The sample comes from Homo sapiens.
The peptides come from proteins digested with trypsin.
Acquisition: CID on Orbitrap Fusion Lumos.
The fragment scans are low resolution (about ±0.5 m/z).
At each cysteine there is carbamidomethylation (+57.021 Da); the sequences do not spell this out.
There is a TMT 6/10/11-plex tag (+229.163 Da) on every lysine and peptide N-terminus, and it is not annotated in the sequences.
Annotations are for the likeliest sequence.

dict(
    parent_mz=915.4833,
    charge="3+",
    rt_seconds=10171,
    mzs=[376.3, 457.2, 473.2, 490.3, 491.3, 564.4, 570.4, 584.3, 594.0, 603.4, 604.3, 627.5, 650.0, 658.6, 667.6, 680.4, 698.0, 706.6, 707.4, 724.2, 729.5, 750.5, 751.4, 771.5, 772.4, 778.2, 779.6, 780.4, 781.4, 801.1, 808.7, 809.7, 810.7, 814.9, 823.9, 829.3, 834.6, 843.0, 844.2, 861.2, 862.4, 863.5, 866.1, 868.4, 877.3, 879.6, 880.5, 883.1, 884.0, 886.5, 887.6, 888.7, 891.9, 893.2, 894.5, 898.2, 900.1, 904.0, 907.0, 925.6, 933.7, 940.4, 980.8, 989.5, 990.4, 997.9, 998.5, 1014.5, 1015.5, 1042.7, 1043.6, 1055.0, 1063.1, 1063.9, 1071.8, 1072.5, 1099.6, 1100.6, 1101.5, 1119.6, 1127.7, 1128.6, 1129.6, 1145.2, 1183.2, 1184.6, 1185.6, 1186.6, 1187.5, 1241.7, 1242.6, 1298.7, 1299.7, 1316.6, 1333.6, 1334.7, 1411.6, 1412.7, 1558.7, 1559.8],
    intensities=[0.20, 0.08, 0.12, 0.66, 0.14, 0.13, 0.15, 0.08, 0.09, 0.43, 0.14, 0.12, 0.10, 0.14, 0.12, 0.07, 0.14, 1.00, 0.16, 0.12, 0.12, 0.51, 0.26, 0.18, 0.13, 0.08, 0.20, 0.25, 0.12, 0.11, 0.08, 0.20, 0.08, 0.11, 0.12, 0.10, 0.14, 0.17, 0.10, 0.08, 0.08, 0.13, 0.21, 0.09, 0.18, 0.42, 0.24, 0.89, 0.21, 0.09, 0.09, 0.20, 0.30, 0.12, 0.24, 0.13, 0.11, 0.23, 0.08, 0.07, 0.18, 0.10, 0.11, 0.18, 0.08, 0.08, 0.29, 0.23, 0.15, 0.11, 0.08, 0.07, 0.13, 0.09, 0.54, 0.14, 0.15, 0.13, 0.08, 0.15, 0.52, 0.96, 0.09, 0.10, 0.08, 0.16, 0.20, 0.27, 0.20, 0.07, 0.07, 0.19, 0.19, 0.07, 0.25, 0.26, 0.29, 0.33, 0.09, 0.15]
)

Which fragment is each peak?
y1 at 376.3 | y2 at 490.3 | y3 at 603.4 | y4 at 750.5 | y5 at 879.6 | y6 at 1042.7 | y7 at 1099.6 | y8 at 1186.6 | y8++ at 594.0 | y9 at 1333.6 | y12++ at 809.7 | y13++ at 866.1 | b2 at 457.2 | b3 at 570.4 | b6 at 771.5 | b7 at 886.5 | b8 at 1014.5 | b9 at 1127.7 | b10 at 1184.6 | b11 at 1298.7 | b11++ at 650.0 | b12++ at 706.6 | b13 at 1558.7 | b14++ at 823.9 | b16++ at 933.7 | b18++ at 1071.8 | b20++ at 1185.6 | y2-NH3 at 473.2 | y9-NH3 at 1316.6 | y2 M+1 at 491.3 | y3 M+1 at 604.3 | y4 M+1 at 751.4 | y5 M+1 at 880.5 | b8 M+1 at 1015.5 | y6 M+1 at 1043.6 | y7 M+1 at 1100.6 | y8 M+1 at 1187.5 | b11 M+1 at 1299.7

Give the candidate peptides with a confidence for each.
VQLGGSDQLGNIM[Oxidation]SGYEFINK (99%)

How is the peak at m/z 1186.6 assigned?
The peak at m/z 1186.6 belongs to y8, i.e. the last 8 residues (SGYEFINK), charge 1+.